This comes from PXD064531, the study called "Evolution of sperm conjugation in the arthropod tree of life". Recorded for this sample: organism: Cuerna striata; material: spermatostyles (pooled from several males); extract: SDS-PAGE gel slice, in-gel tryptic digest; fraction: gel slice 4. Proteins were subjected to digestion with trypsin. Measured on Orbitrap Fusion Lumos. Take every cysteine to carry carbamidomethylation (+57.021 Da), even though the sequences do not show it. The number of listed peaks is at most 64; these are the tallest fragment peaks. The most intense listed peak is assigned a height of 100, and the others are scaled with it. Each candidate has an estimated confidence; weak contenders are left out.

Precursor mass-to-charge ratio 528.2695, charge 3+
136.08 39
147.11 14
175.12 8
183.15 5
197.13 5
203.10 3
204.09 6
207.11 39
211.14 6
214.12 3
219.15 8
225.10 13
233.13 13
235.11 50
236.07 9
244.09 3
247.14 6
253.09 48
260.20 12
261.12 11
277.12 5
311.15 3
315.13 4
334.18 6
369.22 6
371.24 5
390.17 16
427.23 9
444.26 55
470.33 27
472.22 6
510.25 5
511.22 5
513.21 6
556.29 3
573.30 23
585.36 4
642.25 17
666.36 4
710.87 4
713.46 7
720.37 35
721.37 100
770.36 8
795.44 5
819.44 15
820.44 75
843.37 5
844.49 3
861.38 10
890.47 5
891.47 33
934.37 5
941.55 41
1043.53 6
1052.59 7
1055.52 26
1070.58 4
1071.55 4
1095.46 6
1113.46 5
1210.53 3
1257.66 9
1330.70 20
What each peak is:
147.11  y1
260.20  y2
470.33  y4
585.36  y5
713.46  y6
844.49  y7
941.55  y8
1070.58  y9
1330.70  y11
253.09  b2
513.21  b4
642.25  b5
1113.46  b9
1210.53  b10
1052.59  y9-H2O
1095.46  b9-H2O
225.10  a2
390.17  PYE internal
472.22  PMKD internal
136.08  Imm-Y
Possible sequences:
1. DHPYEPMKDPILK [99%]
PTMs: none
Elemental formula: C72H111N17O21S
Precursor error: +0.4 ppm
Intensity explained: 31%
Bond coverage: 10 of 12
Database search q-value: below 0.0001
Source protein: V-type proton ATPase subunit F (g.7225, A0A1B6F1S8)
Residues: 102-114
Measured neutral mass: 1581.787 Da
Order not fixed by the main ion series: D1-H2, P3-Y4
Probably co-isolated: YAVFEPATR (2+), giving y1 175.12, b2 235.11, b3 334.18, y4 444.26, y5 573.30, y6 720.37, y7 819.44, y8 890.47